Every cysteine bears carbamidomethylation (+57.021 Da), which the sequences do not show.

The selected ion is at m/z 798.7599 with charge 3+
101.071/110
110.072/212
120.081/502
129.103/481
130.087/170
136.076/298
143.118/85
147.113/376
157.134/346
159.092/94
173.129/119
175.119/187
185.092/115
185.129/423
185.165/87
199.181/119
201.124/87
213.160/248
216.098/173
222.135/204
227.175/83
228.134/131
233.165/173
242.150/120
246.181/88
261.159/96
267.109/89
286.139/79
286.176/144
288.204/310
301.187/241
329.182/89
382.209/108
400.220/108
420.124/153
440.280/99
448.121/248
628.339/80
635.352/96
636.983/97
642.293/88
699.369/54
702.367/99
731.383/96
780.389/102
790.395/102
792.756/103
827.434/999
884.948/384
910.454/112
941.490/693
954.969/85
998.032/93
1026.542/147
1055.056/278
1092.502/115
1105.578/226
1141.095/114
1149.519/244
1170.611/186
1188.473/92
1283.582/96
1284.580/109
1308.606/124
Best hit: IATGGIIDPEESHRLPVEVAYK, probability 0.90
PTMs: none; Elemental formula: C107H172N28O34; Theoretical neutral mass: 2393.2591 Da; Precursor mass error: -0.5 ppm; Cleavages seen: 9 of 21; Protein's organism: Homo sapiens; Observed mass: 2393.258 Da; Order not fixed by the main ion series: P9-Y21
Peaks accounted for:
110.07 Imm-H
129.10 y1-H2O
130.09 y1-NH3
136.08 Imm-Y
147.11 y1
157.13 a2
185.13 b2
199.18 internal-II-CO
216.10 internal-TGG
227.18 internal-II
228.13 internal-GGI
286.18 b3
329.18 internal-TGGI
382.21 b5-H2O
400.22 b5
792.76 p-H2O+++
827.43 y14++
884.95 y15++
941.49 y16++
998.03 y17++
1026.54 y18++
1055.06 y19++
1105.58 y20++
1141.10 y21++

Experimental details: The origin of the sample is Homo sapiens. Sample conditions: material: kidney tissue; method: LC-MS/MS, Q Exactive HF. Fragmentation mode: HCD.